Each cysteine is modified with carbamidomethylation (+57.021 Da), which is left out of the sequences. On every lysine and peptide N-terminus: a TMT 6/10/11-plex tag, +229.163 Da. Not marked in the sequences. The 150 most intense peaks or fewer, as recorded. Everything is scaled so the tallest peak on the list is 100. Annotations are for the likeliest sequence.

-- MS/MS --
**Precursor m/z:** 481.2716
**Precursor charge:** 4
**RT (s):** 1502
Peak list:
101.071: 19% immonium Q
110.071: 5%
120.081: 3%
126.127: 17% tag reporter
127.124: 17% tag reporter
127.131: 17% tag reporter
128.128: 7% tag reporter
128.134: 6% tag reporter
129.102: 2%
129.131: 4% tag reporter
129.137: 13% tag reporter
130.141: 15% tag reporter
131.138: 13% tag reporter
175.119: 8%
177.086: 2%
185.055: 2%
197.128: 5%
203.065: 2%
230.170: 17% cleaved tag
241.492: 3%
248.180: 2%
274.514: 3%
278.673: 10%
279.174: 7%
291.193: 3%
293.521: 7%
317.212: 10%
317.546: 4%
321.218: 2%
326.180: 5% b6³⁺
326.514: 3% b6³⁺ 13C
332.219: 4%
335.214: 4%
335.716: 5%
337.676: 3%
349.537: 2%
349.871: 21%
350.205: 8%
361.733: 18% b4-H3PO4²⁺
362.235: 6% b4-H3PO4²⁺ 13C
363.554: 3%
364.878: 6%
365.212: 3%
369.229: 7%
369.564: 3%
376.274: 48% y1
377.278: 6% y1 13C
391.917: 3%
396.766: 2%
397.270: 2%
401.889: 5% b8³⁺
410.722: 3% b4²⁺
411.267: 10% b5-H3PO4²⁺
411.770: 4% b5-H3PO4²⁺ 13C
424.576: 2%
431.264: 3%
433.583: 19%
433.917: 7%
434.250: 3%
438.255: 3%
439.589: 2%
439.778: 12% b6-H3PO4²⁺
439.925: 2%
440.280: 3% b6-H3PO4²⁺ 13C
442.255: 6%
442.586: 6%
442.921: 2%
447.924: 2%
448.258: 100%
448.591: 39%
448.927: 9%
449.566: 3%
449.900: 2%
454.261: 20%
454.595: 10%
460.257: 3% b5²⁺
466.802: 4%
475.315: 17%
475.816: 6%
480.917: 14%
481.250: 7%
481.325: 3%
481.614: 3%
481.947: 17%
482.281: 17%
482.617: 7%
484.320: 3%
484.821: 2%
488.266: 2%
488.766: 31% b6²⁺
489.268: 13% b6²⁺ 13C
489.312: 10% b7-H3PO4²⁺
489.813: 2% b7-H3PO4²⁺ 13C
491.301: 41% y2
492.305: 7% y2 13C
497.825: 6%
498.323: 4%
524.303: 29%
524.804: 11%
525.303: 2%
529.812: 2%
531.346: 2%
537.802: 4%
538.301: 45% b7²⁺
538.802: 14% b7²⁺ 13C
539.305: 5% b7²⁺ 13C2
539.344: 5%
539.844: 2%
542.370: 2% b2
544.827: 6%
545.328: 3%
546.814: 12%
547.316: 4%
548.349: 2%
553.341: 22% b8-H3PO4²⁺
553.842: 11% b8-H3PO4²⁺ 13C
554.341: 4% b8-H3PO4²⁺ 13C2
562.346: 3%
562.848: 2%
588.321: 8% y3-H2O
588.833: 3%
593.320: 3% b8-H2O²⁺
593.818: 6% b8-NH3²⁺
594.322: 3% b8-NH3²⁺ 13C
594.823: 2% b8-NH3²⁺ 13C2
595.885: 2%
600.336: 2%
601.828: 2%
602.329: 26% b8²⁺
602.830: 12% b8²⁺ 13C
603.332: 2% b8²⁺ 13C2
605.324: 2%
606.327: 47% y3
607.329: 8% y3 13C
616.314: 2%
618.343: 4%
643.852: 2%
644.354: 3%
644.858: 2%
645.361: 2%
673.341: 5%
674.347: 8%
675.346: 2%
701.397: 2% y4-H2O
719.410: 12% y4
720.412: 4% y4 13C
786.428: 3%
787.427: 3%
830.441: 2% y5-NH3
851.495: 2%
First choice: RRPT[+79.9663]VGVQLDDK (almost certain, 99%)
Mods: phosphorylation on T4
Share of listed intensity explained: 49%
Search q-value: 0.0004
Protein: THO complex subunit 5 homolog (thoc5, Q6NY52)
Location: 326-337
Organism: Danio rerio

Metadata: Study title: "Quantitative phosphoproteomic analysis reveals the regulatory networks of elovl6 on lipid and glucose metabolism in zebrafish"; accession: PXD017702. Species: Danio rerio. Conditions of this sample: material: liver; extract: IMAC phosphopeptide enrichment; tmt mix: wild type and elovl6 knockout livers. Protein cleavage by trypsin. Spectra from Q Exactive Plus, fragmentation method HCD.